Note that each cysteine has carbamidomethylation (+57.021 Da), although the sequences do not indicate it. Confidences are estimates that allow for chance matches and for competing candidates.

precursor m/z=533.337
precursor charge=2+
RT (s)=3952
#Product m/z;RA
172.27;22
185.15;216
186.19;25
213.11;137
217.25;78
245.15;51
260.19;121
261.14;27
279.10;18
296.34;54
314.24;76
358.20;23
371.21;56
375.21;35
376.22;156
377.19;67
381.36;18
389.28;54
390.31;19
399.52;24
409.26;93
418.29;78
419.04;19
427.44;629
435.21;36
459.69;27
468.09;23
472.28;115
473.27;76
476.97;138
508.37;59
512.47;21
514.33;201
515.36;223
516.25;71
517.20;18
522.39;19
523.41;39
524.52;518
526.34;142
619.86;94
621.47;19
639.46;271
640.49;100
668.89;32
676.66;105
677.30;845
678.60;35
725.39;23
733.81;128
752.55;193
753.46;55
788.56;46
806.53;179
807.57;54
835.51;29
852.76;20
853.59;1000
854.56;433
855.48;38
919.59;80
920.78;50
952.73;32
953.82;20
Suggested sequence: IVTLIHELK (confidence 0.99)
PTMs: none; Calculated mass: 1064.6594 Da; Bond coverage: 8 of 8; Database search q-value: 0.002; Protein's organism: Thermaerobacillus caldiproteolyticus; Precursor neutral mass: 1064.659 Da; Termini: one end was not made by the enzyme; Order not fixed by the main ion series: none
Peak annotations:
- a(2), 185.15
- b(2), 213.11
- y(2), 260.19
- b(3)-H2O, 296.34
- b(3), 314.24
- y(3)-H2O, 371.21
- y(3), 389.28
- y(3) iso1, 390.31
- b(4)-H2O, 409.26
- y(7)^2 or b(4), 427.44
- y(8)^2, 476.97
- y(4)-H2O, 508.37
- a(5), 512.47
- b(5)-H2O, 522.39
- p-H2O^2, 524.52
- y(4), 526.34
- y(5), 639.46
- y(5) iso1, 640.49
- b(6), 677.30
- y(6), 752.55
- y(6) iso1, 753.46
- b(7)-H2O, 788.56
- b(7), 806.53
- b(7) iso1, 807.57
- y(7)-H2O, 835.51
- y(7), 853.59
- y(7) iso1, 854.56
- b(8), 919.59
- b(8) iso1, 920.78
- y(8), 952.73
- y(8) iso1, 953.82

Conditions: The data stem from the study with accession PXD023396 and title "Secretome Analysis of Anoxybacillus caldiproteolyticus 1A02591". The sample was prepared from Thermaerobacillus caldiproteolyticus. Secreted proteases of a thermophilic deep-sea hydrothermal vent bacterium were surveyed to understand its role in organic nitrogen degradation. The strain was grown in casein medium and the culture supernatant proteome was analysed in a single run. The sample: strain: 1A02591; material: culture supernatant (secretome); medium: casein medium (0.3% casein, 0.2% yeast extract, artificial seawater, pH 7.5); time: 12 h growth at 55°C; extract: TCA/acetone precipitated proteins, trypsin digest; genome: JAEILW000000000. Proteins were proteolysed with trypsin. The fragmentation method was CID, and the measurements were made on LTQ Orbitrap Elite. Expect fragment mass errors of up to 0.5 m/z.